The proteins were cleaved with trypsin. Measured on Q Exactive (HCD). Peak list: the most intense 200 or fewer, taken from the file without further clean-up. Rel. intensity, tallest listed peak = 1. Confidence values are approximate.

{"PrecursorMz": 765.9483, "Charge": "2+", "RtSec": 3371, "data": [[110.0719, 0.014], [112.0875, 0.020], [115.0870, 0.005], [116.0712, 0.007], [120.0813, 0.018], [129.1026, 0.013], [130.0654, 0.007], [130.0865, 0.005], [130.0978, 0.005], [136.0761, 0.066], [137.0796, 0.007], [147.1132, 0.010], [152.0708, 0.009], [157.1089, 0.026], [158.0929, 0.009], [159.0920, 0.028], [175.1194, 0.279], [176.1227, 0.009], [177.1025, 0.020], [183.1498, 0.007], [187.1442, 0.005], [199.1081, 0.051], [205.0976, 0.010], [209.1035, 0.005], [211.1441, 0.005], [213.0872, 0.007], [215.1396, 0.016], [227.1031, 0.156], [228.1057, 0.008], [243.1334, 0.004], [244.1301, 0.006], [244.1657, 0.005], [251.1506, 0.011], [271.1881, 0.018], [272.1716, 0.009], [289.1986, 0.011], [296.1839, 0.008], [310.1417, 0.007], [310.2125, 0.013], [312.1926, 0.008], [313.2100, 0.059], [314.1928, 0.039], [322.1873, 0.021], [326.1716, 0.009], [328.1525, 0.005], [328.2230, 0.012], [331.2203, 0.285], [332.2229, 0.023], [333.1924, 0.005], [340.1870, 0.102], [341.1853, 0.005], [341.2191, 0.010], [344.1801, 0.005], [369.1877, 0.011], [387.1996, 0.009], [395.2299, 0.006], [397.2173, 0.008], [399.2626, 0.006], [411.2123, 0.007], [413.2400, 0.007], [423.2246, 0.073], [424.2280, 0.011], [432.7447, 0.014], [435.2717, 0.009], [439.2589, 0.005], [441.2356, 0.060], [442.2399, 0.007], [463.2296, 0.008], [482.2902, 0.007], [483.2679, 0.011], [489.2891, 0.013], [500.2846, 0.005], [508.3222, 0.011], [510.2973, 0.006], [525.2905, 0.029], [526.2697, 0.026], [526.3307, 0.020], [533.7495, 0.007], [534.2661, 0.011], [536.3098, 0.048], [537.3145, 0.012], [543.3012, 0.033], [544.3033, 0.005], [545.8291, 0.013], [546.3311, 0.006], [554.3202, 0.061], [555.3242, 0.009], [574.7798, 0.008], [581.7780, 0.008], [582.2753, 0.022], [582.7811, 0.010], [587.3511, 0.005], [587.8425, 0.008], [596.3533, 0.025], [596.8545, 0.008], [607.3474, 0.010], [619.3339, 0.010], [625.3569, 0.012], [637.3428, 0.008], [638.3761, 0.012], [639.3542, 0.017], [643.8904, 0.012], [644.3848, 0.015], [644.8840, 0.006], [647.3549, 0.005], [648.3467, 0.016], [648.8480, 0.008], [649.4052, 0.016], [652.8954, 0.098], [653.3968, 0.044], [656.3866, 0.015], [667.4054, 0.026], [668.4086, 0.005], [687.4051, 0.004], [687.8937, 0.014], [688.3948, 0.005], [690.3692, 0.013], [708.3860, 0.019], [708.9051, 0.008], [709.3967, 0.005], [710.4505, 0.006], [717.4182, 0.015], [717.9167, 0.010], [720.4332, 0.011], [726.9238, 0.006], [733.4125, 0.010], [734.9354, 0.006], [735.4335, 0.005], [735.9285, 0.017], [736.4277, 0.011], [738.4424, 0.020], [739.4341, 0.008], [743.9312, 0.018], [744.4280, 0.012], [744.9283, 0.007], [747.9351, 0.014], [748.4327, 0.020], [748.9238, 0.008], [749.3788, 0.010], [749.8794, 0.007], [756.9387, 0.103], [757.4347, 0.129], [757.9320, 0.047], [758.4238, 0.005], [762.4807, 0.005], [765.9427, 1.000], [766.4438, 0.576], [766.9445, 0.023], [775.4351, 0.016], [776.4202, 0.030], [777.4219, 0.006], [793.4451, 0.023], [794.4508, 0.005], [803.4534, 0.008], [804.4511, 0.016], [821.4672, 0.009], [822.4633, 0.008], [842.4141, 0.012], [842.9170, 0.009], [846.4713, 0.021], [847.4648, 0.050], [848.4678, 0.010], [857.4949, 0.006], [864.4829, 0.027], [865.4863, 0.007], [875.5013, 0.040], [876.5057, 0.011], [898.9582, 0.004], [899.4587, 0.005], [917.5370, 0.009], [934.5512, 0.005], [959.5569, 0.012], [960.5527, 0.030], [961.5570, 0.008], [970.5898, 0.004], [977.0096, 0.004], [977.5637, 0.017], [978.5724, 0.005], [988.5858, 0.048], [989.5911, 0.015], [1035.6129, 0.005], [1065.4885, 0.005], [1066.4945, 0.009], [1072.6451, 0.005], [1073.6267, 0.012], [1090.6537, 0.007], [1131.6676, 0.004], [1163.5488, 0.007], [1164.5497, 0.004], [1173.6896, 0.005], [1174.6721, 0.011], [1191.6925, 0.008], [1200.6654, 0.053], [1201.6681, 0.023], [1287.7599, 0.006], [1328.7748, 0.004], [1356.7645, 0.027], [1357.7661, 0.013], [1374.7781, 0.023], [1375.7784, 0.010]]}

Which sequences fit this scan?
#1 PELTLIAHLPDRR: 0.99

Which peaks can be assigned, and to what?
765.9427  prec^2
766.4438  prec^2+i
331.2203  y2
175.1194  y1
227.1031  b2
757.4347  prec-NH3^2
756.9387  prec-H2O^2
340.1870  b3
652.8954  y11^2
423.2246  b4-H2O
554.3202  b5
441.2356  b4
313.2100  y2-H2O
1200.6654  b11
199.1081  a2
536.3098  b5-H2O
988.5858  b9
757.9320  prec-NH3^2+i
653.3968  y11^2+i
875.5013  b8
314.1928  y2-NH3
543.3012  y4
776.4202  y6-NH3
525.2905  y4-H2O
864.4829  y7
1356.7645  b12
667.4054  b6
157.1089  y1-H2O
526.2697  y4-NH3
596.3533  y10^2
793.4451  y6
1201.6681  b11+i
332.2229  y2+i
766.9445  prec^2+2i
322.1873  int IAH
846.4713  y7-H2O
738.4424  b7
112.0875  Imm-R-NH3
639.3542  y5-NH3
977.5637  y8
775.4351  y6-H2O
215.1396  int LT
989.5911  b9+i
656.3866  y5
644.3848  y11-NH3^2
717.4182  y12^2
110.0719  Imm-H
432.7447  y7^2
545.8291  y9^2
310.2125  int LTL-H2O
1357.7661  b12+i
489.2891  y8^2
643.8904  y11-H2O^2
959.5569  y8-H2O
328.2230  int LTL
638.3761  y5-H2O
537.3145  b5-H2O+i
1073.6267  y9-NH3
720.4332  b7-H2O
251.1506  int HL
424.2280  b4-H2O+i
369.1877  int PDR
1174.6721  y10-NH3
876.5057  b8+i
717.9167  y12^2+i
435.2717  int LIAH
176.1227  y1+i
326.1716  int LPD
555.3242  b5+i
158.0929  y1-NH3
312.1926  a3
228.1057  b2+i
596.8545  y10^2+i
463.2296  int HLPD
587.8425  y10-NH3^2
708.9051  y12-NH3^2
1191.6925  y10
865.4863  y7+i
213.0872  int PD
413.2400  a4
1090.6537  y9
183.1498  int LP-CO
442.2399  b4+i
710.4505  a7
777.4219  y6-NH3+i
546.3311  y9^2+i
399.2626  int TLIA
1287.7599  y11-NH3
857.4949  b8-H2O
644.8840  y11-NH3^2+i
794.4508  y6+i
1173.6896  y10-H2O
668.4086  b6+i
211.1441  int LP
344.1801  int ELT
587.3511  y10-H2O^2
1072.6451  y9-H2O
187.1442  int LT-CO
978.5724  y8+i
544.3033  y4+i
209.1035  int AH
1328.7748  a12
243.1334  int EL

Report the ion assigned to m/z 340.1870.
That peak, m/z 340.1870, is b3: the first 3 residues (PEL), charge 1+.

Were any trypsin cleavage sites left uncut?
It contains 1, located after R12.